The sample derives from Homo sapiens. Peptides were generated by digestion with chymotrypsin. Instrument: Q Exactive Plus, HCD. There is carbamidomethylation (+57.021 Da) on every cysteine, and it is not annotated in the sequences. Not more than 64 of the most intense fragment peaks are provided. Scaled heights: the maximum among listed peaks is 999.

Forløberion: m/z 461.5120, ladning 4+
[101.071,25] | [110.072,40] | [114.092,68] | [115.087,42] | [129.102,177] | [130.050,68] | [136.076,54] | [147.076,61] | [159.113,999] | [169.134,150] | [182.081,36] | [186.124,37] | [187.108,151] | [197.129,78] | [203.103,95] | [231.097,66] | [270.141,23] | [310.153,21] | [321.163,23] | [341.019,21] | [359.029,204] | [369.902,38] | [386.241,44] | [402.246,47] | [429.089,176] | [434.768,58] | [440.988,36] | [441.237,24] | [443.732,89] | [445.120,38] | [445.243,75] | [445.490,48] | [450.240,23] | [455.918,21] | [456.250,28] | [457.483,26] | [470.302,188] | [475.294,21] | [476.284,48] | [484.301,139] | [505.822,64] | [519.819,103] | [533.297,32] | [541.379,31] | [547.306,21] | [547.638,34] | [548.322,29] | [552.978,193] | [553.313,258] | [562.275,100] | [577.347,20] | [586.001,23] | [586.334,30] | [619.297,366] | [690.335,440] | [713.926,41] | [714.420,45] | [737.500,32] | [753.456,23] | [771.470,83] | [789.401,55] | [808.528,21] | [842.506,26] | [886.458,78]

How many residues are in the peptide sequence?
It contains 17 residues.

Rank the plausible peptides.
SVTEGKKKVPVAGCRVQ
Probability: 99%
Other contenders: n/a

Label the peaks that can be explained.
159.113 -> a(2); 690.335 -> y(6); 619.297 -> y(5); 553.313 -> y(15)^3 isotope; 552.978 -> y(15)^3; 187.108 -> b(2); 169.134 -> internal VP-CO; 562.275 -> y(4); 203.103 -> internal TE-CO; 443.732 -> y(8)^2; 197.129 -> internal VP; 886.458 -> y(8); 130.050 -> y(1)-NH3; 231.097 -> internal TE; 147.076 -> y(1); 789.401 -> y(7); 476.284 -> y(13)^3; 402.246 -> y(3); 186.124 -> internal GK; 533.297 -> b(15)^3; 586.334 -> y(16)^3 isotope; 101.071 -> imm. Q; 586.001 -> y(16)^3; 310.153 -> y(5)^2; 577.347 -> b(11)^2

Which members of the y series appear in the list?
y1, y3, y4, y5, y6, y7, y8, y13, y15 and y16.

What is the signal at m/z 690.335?
m/z 690.335, ion y(6), the last 6 residues (AGCRVQ), charge 1+.